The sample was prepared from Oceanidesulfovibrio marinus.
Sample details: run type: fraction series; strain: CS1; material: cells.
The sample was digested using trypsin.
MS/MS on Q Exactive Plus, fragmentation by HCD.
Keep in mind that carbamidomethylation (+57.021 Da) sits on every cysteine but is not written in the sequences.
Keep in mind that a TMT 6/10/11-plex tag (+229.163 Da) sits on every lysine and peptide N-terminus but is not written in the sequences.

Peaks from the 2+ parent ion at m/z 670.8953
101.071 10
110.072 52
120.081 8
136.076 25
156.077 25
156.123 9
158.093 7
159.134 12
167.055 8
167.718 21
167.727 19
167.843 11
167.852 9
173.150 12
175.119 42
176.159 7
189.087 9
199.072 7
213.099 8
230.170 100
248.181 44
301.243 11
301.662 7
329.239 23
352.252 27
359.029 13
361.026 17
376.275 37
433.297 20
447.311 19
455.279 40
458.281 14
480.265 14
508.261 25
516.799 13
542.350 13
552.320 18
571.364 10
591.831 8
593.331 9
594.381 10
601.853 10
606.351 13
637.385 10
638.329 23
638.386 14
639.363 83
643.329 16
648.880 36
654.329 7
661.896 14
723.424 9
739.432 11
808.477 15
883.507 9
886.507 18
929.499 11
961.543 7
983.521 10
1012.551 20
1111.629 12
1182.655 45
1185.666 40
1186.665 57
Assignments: 230.17 intact tag | 376.28 y1 | 329.24 b1 | 1012.55 y7 | 433.30 y2 | 458.28 b2 | 301.24 a1 | 883.51 y6
Proposed sequence: VEVVTEGK, carrying a sodium ion in place of a proton (+21.982 Da) at an undetermined site 40%; alternatively none of these 60%
Measured neutral mass: 1339.776 Da